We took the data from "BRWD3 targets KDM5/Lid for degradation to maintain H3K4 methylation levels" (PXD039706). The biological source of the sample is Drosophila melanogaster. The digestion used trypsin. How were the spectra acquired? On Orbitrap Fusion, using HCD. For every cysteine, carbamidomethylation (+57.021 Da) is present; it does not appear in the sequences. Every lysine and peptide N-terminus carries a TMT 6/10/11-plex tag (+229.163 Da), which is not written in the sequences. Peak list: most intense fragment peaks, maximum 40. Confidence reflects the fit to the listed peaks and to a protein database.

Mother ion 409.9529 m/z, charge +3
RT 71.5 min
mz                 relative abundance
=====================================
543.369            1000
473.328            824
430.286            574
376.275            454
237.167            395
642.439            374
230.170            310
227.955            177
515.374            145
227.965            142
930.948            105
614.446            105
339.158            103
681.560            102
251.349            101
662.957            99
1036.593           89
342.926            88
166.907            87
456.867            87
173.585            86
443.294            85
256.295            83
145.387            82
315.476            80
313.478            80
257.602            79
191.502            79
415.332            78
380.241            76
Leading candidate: SLLVIPK (very likely)
Mods: only the fixed ones; Molecular formula: C53[13C]8H108N10[15N]2O13; Error: +0.1 ppm; Intensity explained: 68%; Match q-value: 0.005; Source protein: T-complex protein 1 subunit alpha (CCT1, P12613); Neutral mass: 1226.837 Da; Order taken from the database: S1-L2
Matched peaks:
- 230.170: whole tag
- 237.167: y2++
- 376.275: y1
- 430.286: b2
- 473.328: y2
- 515.374: a3
- 543.369: b3
- 614.446: a4
- 642.439: b4